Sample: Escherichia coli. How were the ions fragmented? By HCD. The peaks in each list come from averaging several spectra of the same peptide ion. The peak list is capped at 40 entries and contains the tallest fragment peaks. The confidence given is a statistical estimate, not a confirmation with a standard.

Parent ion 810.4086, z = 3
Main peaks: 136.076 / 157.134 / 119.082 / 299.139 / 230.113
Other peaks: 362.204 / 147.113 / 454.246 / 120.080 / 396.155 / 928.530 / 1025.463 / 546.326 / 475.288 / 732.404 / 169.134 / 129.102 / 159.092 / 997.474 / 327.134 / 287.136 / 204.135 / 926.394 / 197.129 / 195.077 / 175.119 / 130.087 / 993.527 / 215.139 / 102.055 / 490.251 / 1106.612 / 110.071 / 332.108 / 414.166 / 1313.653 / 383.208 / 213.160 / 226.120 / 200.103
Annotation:
| m/z | ion |
|---|---|
| 147.113 | y1 +K |
| 204.135 | y2 +G |
| 362.204 | y4 +GT |
| 475.288 | y5 +I |
| 546.326 | y6 +A |
| 732.404 | y7 +W |
| 928.530 | y9 +PV |
| 1313.653 | y12 +AYE(na) |
| 230.113 | b2 +TQ |
| 287.136 | b3 +G |
| 129.102 | y1-H2O |
| 130.087 | y1-NH3 |
| 169.134 | internal PV-CO |
| 197.129 | internal PV |
| 200.103 | internal GAA |
| 213.160 | internal VI |
| 383.208 | internal PVW |
| 454.246 | internal PVWA |
| 102.055 | imm E |
| 120.080 | imm F |
| 136.076 | imm Y |
| 159.092 | imm W |
Best candidate: TQGAAAFEGAVIAYEPVWAIGTGK, carrying a sodium ion in place of a proton (+21.982 Da) at an undetermined site
Match probability: 90%
Protein: Triosephosphate isomerase (tpiA, P0A858)
Location: 153-176
Taxon: Escherichia coli